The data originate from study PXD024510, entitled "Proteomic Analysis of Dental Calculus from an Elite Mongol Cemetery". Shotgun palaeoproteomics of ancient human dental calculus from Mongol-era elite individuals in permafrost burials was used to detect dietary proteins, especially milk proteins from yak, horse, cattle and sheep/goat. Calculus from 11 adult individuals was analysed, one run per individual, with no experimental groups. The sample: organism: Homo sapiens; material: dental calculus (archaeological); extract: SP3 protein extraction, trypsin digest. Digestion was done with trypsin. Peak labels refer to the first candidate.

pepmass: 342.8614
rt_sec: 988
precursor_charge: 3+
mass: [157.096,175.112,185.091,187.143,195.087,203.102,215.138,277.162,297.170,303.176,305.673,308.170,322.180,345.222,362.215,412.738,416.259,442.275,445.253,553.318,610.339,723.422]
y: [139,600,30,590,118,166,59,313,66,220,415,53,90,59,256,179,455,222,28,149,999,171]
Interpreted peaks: 303.176 is y2 +QR | 416.259 is y3 +I | 553.318 is y4 +H | 277.162 is y4^2 | 610.339 is y5 +G | 305.673 is y5^2 | 723.422 is y6 +L | 362.215 is y6^2 | 412.738 is y7^2 +T | 203.102 is b2 +TT | 185.091 is b2-H2O | 187.143 is int. TL-CO | 195.087 is int. GH | 215.138 is int. TL | 308.170 is int. LGH
Proposed sequence: TTTLGHIQR
Chance of being right: 99%
Modified residues: none
Elemental formula: C43H75N15O14
Explained intensity: 78%
Bonds covered: 6 of 8
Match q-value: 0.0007
Neutral mass: 1025.562 Da
Residues the ladder does not order: Q8-R9